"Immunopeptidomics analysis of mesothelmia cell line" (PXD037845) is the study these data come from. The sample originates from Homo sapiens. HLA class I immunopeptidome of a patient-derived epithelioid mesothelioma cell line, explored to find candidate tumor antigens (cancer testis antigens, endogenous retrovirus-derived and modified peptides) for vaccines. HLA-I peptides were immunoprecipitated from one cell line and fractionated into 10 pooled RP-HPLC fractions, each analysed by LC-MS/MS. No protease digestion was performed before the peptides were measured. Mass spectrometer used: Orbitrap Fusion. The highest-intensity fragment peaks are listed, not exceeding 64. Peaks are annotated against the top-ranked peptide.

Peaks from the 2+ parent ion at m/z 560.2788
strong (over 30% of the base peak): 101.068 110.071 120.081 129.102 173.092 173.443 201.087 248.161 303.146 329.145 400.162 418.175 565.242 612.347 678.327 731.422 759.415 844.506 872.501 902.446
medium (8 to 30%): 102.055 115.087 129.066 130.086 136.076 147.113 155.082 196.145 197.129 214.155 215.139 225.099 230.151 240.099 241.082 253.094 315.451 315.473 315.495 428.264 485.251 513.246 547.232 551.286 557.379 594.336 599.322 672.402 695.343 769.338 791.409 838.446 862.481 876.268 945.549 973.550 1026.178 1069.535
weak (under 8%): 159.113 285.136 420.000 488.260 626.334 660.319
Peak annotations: y4 = 565.24, y5 = 678.33, y2 = 303.15, H immonium = 110.07, F immonium = 120.08, a2 = 173.09, b2 = 201.09, y3-18 = 400.16, b3 = 329.15, y3 = 418.18, y7-17 = 902.45, internal DH = 253.09, y6 = 791.41, y4-18 = 547.23, E immonium = 102.06, internal DH-28 = 225.10, internal IFDH = 513.25, y5-18 = 660.32, y2-18 = 285.14
Best match: AEQIIFDHF, 0.99
Modifications: none
Calculated monoisotopic mass: 1118.5397 Da
Matched intensity: 45%
Bonds covered: 6 of 8
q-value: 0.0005
Protein's organism: Homo sapiens
Observed mass: 1118.543 Da
Order not shown by the fragments: A1-E2, H8-F9